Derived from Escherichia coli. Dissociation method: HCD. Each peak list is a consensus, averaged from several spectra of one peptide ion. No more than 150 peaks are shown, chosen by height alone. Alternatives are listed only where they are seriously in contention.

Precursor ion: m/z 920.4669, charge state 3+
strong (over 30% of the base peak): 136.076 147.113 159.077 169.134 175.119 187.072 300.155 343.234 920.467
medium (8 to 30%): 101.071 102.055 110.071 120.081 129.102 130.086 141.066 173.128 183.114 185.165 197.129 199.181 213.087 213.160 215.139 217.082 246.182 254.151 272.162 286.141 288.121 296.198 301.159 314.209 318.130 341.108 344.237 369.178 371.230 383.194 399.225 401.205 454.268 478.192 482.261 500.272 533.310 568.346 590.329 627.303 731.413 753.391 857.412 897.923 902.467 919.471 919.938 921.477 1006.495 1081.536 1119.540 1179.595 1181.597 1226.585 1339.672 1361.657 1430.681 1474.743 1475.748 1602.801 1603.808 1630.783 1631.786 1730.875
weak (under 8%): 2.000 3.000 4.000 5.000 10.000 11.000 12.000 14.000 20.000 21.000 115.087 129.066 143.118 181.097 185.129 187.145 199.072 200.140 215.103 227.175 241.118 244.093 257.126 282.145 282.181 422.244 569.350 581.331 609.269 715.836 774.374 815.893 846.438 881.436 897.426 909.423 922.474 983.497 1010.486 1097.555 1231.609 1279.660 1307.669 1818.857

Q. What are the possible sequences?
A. GELVTVSETLQQILENHDYPQPVK, carrying a sodium ion in place of a proton (+21.982 Da) at an undetermined site (0.99)

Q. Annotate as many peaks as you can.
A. [(147.11, "y(1)"), (246.18, "y(2)"), (343.23, "y(3)"), (568.35, "y(5)"), (731.41, "y(6)"), (846.44, "y(7)"), (983.50, "y(8)"), (1226.59, "y(10)"), (1339.67, "y(11)"), (187.07, "b(2)"), (300.16, "b(3)"), (399.23, "b(4)"), (500.27, "b(5)"), (1179.60, "b(11)"), (129.10, "y(1)-H2O"), (130.09, "y(1)-NH3"), (454.27, "y(4)-NH3"), (902.47, "y(15)-H2O(2+)"), (282.15, "b(3)-H2O"), (482.26, "b(5)-H2O"), (581.33, "b(6)-H2O"), (1006.50, "b(18)-NH3(2+)"), (159.08, "a(2)"), (272.16, "a(3)"), (371.23, "a(4)"), (920.47, "precursor(3+)"), (169.13, "int. PV-CO"), (185.17, "int. LV-CO"), (187.15, "int. TL-CO"), (197.13, "int. PV"), (199.18, "int. IL-CO"), (213.16, "int. LV"), (215.14, "int. TL"), (227.18, "int. IL"), (244.09, "int. EN"), (257.13, "int. QQ"), (296.20, "int. LVT-H2O"), (314.21, "int. LVT"), (422.24, "int. PQPV"), (101.07, "imm. Q"), (102.06, "imm. E"), (110.07, "imm. H"), (136.08, "imm. Y"), (301.16, "b(3) M+1"), (344.24, "y(3) M+1"), (569.35, "y(5) M+1")]

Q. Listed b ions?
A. b2, b3, b4, b5 and b11.

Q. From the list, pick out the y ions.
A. y1, y2, y3, y5, y6, y7, y8, y10 and y11.

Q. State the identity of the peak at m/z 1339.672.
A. m/z 1339.672 corresponds to y(11), i.e. the last 11 residues (LENHDYPQPVK), charge 1+.

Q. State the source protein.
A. 33 kDa chaperonin (hslO, P0A6Y5), residues 19 to 42.